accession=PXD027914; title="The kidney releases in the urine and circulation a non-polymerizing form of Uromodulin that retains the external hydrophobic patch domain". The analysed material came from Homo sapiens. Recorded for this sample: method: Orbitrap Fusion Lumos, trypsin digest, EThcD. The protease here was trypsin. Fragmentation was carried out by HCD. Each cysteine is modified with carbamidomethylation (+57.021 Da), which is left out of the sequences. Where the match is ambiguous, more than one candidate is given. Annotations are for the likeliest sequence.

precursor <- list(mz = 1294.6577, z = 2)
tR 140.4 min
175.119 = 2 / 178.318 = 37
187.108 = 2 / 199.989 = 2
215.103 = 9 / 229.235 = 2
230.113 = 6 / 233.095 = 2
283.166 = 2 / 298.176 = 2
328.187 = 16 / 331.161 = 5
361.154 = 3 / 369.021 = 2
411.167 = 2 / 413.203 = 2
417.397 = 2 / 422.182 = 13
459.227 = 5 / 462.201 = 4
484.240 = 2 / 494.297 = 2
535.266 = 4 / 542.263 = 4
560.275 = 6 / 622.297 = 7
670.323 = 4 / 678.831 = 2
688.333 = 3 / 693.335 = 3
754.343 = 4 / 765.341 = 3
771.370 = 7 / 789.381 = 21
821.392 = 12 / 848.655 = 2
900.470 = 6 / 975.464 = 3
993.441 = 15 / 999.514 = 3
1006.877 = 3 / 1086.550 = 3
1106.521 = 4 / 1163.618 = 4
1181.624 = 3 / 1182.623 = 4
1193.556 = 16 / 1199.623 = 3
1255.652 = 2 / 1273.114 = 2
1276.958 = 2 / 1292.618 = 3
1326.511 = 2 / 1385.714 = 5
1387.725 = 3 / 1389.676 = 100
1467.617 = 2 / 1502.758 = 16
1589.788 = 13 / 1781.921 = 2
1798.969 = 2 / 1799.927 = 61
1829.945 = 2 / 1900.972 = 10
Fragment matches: no ion series assigned
Ranking: none found
Measured neutral mass: 2587.301 Da